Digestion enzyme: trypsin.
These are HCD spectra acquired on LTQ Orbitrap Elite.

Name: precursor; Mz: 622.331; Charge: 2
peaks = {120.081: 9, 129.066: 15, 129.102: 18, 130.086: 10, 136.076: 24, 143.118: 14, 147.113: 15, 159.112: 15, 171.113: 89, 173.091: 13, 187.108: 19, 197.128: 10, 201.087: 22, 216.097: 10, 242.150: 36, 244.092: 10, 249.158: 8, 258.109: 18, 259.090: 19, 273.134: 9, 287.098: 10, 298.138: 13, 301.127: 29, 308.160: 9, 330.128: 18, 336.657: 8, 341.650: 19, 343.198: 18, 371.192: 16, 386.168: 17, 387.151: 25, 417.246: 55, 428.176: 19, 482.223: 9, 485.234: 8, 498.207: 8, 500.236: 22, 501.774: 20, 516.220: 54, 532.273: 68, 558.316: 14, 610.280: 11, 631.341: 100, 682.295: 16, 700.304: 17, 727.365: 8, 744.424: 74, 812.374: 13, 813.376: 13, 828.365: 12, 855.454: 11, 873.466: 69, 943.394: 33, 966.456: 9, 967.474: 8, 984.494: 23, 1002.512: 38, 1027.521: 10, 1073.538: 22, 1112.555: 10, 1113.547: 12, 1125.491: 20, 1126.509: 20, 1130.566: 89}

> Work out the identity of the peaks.
147.113: y1 +K
417.246: y4 +GNV
532.273: y5 +D
631.341: y6 +V
744.424: y7 +I
873.466: y8 +E
1002.512: y9 +E
1073.538: y10 +A
1130.566: y11 +G
171.113: b2 +IG
242.150: b3 +A
371.192: b4 +E
500.236: b5 +E
129.102: y1-H2O
130.086: y1-NH3
343.198: y3-NH3
855.454: y8-H2O
984.494: y9-H2O
1112.555: y11-H2O
1113.547: y11-NH3
482.223: b5-H2O
143.118: a2
129.066: int GA
173.091: int AE-CO
201.087: int AE
258.109: int GAE
259.090: int EE
287.098: int DGN
330.128: int AEE
386.168: int VDGN
387.151: int GAEE

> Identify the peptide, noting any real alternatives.
IGAEEIVDGNVK (confidence 99%)

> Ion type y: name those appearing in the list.
y1, y4, y5, y6, y7, y8, y9, y10 and y11.

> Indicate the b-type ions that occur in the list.
b2, b3, b4 and b5.